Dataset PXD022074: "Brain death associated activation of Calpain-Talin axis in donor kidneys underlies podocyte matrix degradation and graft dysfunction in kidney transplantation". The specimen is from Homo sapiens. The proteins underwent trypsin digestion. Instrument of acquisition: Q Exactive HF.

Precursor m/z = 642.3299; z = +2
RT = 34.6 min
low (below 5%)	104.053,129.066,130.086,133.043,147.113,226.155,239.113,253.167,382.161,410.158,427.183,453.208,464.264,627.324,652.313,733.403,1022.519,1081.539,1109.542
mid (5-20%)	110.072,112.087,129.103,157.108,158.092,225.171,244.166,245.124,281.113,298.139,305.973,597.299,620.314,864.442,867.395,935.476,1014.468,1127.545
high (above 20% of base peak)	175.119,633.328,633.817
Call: RLFSGATMASSR (firm, 99%)
Mods: none | Elemental formula: C53H90N18O17S | Precursor error: +0.0 ppm | Matched intensity: 64% | Cleavages seen: 9 of 11 | From protein: Mitochondrial dicarboxylate carrier (SLC25A10, Q9UBX3) | Position in protein: 159-170 | Organism: Homo sapiens | Precursor neutral mass: 1282.645 Da | Stretches of unproven order: S4-A6
Ions assigned: y1 175.119 | y6 652.313 | y9 867.395 | y10 1014.468 | y11 1127.545 | b7 733.403 | b8 864.442 | b9 935.476 | b10 1022.519 | b11 1109.542 | y1-18 157.108 | y1-17 158.092 | y2-17 245.124 | b2-17 253.167 | precursor-18^2 633.328 | precursor-17^2 633.817 | internal GA 129.066 | M immonium 104.053 | R-17 immonium 112.087